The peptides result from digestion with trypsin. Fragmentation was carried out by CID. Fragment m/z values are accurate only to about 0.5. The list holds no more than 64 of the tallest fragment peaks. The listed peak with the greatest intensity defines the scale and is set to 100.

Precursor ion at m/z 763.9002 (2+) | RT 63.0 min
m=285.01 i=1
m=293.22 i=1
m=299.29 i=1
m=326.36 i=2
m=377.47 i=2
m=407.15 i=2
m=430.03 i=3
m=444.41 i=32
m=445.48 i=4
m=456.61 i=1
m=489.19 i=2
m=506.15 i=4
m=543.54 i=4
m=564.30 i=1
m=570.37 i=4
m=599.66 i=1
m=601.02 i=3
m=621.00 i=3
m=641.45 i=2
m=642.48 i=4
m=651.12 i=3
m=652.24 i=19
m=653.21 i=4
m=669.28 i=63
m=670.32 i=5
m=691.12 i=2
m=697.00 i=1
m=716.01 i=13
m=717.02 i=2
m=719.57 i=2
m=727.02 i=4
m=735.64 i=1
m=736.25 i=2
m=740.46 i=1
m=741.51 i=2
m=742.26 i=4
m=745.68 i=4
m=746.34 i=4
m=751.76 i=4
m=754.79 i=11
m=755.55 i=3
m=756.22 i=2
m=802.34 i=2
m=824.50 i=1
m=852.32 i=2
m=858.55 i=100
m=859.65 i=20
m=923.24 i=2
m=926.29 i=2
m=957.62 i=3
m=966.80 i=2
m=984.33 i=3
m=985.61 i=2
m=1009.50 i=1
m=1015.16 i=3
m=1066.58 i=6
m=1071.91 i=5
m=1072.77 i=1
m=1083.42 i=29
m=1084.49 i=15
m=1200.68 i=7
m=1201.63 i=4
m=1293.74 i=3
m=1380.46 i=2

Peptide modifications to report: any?
No, none to report.

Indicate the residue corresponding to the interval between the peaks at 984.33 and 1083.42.
The distance between the peaks is 99.09, which fits the residue mass of valine (V), 99.07.

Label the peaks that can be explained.
444.41: y4
543.54: y5 +V
858.55: y8 +PAF
430.03: y8^2+
957.62: y9 +V
1200.68: y11 +EN
601.02: y11^2+
570.37: b4
669.28: b5 +V
984.33: b8 +PAF
1083.42: b9 +V
1293.74: b11 +PL
652.24: b5-NH3
1066.58: b9-NH3
641.45: a5
754.79: parent-H2O^2+
445.48: y4 isotope
653.21: b5-NH3 isotope
670.32: b5 isotope
859.65: y8 isotope
1084.49: b9 isotope
1201.63: y11 isotope

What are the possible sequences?
1. YYENVPAFVPLSK - 99%

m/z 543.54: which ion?
Assignment for m/z 543.54: y5, i.e. the last 5 residues (VPLSK), charge 1+.

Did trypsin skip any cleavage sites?
Zero.

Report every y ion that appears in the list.
y4, y5, y8, y9 and y11.